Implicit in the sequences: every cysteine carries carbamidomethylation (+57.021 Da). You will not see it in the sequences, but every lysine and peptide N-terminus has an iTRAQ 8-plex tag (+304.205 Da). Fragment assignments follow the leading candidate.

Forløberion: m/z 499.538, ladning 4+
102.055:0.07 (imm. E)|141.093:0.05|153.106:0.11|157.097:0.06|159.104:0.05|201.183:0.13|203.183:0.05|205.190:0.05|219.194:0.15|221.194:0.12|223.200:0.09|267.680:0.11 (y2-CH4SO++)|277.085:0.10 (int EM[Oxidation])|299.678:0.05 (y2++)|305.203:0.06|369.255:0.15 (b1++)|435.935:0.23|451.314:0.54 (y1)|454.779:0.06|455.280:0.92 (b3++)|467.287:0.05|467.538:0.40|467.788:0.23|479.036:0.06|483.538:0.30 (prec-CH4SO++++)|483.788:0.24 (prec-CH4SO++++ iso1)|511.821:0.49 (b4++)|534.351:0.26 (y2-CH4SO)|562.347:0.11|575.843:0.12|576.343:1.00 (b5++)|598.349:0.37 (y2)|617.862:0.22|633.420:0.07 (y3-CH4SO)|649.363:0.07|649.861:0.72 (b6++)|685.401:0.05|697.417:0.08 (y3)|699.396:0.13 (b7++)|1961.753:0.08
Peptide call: KGDIEM[Oxidation]VM[Oxidation]K
Conf.: high
Modified residues: oxidation on M6 and oxidation on M8
Monoisotopic mass: 1994.1308 Da
Matched intensity: 68%
Bond coverage: 7 of 8

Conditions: The sample was sourced from Phaeodactylum tricornutum. The sample: material: cells; fraction: fraction 1. Data were collected on LTQ Orbitrap Velos.